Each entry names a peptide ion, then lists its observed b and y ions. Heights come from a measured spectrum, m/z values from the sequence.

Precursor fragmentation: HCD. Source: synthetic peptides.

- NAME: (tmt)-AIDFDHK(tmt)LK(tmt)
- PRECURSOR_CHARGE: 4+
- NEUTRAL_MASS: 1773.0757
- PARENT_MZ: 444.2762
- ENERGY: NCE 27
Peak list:
301.207|110 = b1,
328.564|529 = y4^3,
366.906|110 = y5^3,
376.276|330 = y1,
414.291|150 = b2,
415.929|380 = y6^3,
423.812|999 = y3^2,
429.248|300 = b7^3,
454.271|30 = y7^3,
464.740|220 = b6^2,
466.943|60 = b8^3,
489.360|639 = y2,
491.966|40 = y8^3,
492.342|539 = y4^2,
529.318|949 = b3,
549.855|230 = y5^2,
623.390|50 = y6^2,
643.369|10 = b7^2,
676.387|120 = b4,
680.903|60 = y7^2,
737.445|20 = y8^2,
791.414|659 = b5
$$$$

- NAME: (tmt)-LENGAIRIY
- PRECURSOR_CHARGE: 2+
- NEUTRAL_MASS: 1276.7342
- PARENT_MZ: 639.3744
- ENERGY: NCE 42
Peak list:
182.081|70 = y1,
295.165|60 = y2,
343.254|230 = b1,
451.266|80 = y3,
472.297|240 = b2,
492.295|350 = b7^2,
548.837|20 = b8^2,
564.350|50 = y4,
586.340|150 = b3,
635.388|20 = y5,
643.361|629 = b4,
692.409|100 = y6,
714.398|999 = b5,
806.452|280 = y7,
827.482|310 = b6,
935.495|200 = y8
$$$$

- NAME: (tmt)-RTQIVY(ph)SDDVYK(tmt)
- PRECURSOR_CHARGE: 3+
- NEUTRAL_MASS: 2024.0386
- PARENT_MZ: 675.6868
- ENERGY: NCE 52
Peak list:
193.639|170 = b1^2,
244.163|270 = b2^2,
308.192|819 = b3^2,
364.734|300 = b4^2,
376.276|999 = y1,
386.271|240 = b1,
414.269|260 = b5^2,
487.319|480 = b2,
535.784|40 = b6^2,
539.339|659 = y2,
579.299|20 = b7^2,
615.378|300 = b3,
636.813|40 = b8^2,
638.407|120 = y3,
728.462|140 = b4,
753.434|30 = y4,
827.530|60 = b5,
868.461|20 = y5,
955.493|20 = y6,
1272.619|20 = b8,
1387.646|20 = b9
$$$$

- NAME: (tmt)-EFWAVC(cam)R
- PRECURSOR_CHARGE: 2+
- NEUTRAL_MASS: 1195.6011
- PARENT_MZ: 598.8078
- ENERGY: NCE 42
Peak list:
175.119|869 = y1,
335.150|260 = y2,
359.213|689 = b1,
434.218|110 = y3,
505.255|240 = y4,
506.281|779 = b2,
691.334|230 = y5,
692.361|889 = b3,
763.398|999 = b4,
838.403|410 = y6,
862.466|170 = b5
$$$$

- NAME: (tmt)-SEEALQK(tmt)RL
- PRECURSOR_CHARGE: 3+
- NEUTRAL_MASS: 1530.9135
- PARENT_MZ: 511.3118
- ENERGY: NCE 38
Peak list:
132.102|60 = y1,
288.203|40 = y2,
317.202|80 = b1,
387.263|40 = y4^2,
446.245|290 = b2,
479.324|509 = y6^2,
543.845|200 = y7^2,
575.287|789 = b3,
608.367|230 = y8^2,
622.866|280 = b7^2,
646.325|999 = b4,
759.409|270 = b5,
773.519|50 = y4
$$$$

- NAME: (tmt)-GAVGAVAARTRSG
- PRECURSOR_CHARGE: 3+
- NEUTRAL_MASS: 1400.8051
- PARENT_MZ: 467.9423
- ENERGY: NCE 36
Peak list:
163.071|60 = y2,
287.192|30 = b1,
288.664|20 = y5^2,
319.172|30 = y3,
324.183|20 = y6^2,
358.229|190 = b2,
359.701|40 = y7^2,
409.236|30 = y8^2,
420.220|120 = y4,
444.754|20 = y9^2,
457.297|130 = b3,
473.265|80 = y10^2,
491.803|60 = b9^2,
514.319|659 = b4,
522.799|60 = y11^2,
558.318|70 = y12^2,
576.321|20 = y5,
585.356|999 = b5,
647.358|10 = y6,
684.424|160 = b6,
718.395|30 = y7,
755.461|30 = b7,
817.464|10 = y8,
945.522|30 = y10
$$$$

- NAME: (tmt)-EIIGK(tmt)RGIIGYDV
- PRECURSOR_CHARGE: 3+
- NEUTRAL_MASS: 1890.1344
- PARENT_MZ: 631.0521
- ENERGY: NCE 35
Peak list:
118.086|400 = y1,
233.113|999 = y2,
359.213|800 = b1,
396.177|100 = y3,
472.297|500 = b2,
500.334|200 = b5^2,
578.384|300 = b6^2,
585.381|500 = b3,
653.888|200 = y10^2,
663.437|300 = b8^2,
710.430|300 = y11^2,
719.979|200 = b9^2,
748.490|500 = b10^2,
766.972|500 = y12^2,
830.022|300 = b11^2,
887.535|400 = b12^2
$$$$

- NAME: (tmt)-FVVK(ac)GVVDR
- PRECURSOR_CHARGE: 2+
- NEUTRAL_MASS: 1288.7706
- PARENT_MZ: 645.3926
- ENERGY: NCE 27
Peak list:
175.119|999 = y1,
290.146|30 = y2,
373.244|30 = b4^2,
377.239|330 = b1,
389.214|30 = y3,
401.755|70 = b5^2,
451.289|60 = b6^2,
476.307|250 = b2,
545.304|100 = y5,
575.375|180 = b3,
715.410|120 = y6,
745.481|170 = b4,
802.502|110 = b5,
814.478|140 = y7,
901.571|160 = b6,
913.547|180 = y8,
1000.639|90 = b7,
1115.666|450 = b8
$$$$

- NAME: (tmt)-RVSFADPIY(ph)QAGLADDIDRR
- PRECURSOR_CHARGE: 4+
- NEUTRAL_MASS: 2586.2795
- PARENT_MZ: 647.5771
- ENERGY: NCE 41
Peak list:
166.114|220 = y2^2,
175.119|260 = y1,
223.627|20 = y3^2,
280.169|120 = y4^2,
286.690|20 = b3^2,
331.220|130 = y2,
337.683|150 = y5^2,
395.742|50 = b5^2,
430.715|60 = y7^2,
453.256|999 = b6^2,
501.782|250 = b7^2,
515.767|80 = y9^2,
551.286|80 = y10^2,
558.324|190 = b8^2,
559.331|50 = y4,
561.601|30 = y14^3,
615.315|60 = y11^2,
679.839|110 = b9^2,
736.830|70 = y12^2,
743.868|30 = b10^2,
807.898|30 = b12^2,
841.898|40 = y14^2,
905.504|210 = b6
$$$$